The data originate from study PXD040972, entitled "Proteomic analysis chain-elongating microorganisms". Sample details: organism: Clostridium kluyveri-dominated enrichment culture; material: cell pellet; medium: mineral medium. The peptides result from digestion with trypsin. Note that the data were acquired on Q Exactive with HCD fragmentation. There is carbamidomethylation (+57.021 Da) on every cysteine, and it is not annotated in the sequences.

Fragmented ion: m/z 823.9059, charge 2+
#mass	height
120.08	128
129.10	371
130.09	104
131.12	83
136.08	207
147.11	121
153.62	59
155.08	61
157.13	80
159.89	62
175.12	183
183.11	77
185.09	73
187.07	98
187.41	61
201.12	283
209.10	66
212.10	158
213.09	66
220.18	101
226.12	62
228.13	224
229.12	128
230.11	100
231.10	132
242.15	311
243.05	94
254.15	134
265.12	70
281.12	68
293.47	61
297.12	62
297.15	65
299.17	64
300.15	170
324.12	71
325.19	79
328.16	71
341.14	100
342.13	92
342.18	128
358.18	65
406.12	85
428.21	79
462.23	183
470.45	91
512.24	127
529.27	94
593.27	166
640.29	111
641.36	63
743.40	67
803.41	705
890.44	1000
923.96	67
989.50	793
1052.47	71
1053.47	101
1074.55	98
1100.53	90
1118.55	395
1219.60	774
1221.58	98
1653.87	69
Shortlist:
- ADIQTEVSPIMGTER (confidence 99%)
Monoisotopic mass: 1645.7981 Da
Explained intensity: 61%
Order taken from the database: A1-D2, P9-I10, G12-E14
Assigned peaks: 175.12 y1 +R, 462.23 y4 +GTE, 593.27 y5 +M, 803.41 y7 +PI, 890.44 y8 +S, 989.50 y9 +V, 1118.55 y10 +E, 1219.60 y11 +T, 187.07 b2 +AD, 300.15 b3 +I, 428.21 b4 +Q, 529.27 b5 +T, 1100.53 y10-H2O, 512.24 b5-NH3, 640.29 b6-H2O, 185.09 internal-SP, 201.12 internal-DI-CO, 212.10 internal-QT-H2O, 213.09 internal-TE-H2O, 229.12 internal-DI, 230.11 internal-QT, 231.10 internal-TE, 242.15 internal-IQ